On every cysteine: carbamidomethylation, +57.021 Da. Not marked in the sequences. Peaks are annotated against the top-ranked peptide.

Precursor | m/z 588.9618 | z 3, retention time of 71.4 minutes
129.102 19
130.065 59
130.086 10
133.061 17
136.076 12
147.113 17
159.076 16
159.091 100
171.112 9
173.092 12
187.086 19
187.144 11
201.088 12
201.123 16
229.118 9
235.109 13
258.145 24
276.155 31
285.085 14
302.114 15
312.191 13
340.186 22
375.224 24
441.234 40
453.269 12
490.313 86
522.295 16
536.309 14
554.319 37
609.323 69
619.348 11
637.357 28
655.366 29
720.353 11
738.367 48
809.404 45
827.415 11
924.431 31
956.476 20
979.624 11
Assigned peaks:
ion	m/z
y1	147.113
y2	276.155
y3	375.224
y4	522.295
y5	609.323
y6	738.367
y7	809.404
y8	924.431
b3	312.191
b4	441.234
b5	554.319
b6	655.366
b8	956.476
y1-H2O	129.102
y1-NH3	130.086
y2-H2O	258.145
y6-H2O	720.353
b5-H2O	536.309
b6-H2O	637.357
a2	171.112
internal AE-CO	173.092
internal AE	201.088
internal VE-CO	201.123
internal VE	229.118
internal SF	235.109
internal WD	302.114
internal PLE	340.186
internal PLEL	453.269
Imm-W	159.091
First choice: TPLELTWDAESFVEK 98%
Modifications: none | Share of listed intensity explained: 74% | Bonds covered: 12 of 14 | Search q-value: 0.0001 | Order not fixed by the main ion series: T1-L3

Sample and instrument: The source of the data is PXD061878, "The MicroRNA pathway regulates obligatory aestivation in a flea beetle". The sample was prepared from Psylliodes chrysocephalus. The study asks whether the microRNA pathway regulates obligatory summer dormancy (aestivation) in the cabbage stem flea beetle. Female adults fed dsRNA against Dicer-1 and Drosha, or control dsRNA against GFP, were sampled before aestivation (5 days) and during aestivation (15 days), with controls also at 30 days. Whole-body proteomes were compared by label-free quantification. The sample: material: whole body, adult females (pool of 4). Cleaved with trypsin. Mass spectrometer Q Exactive, fragmentation HCD.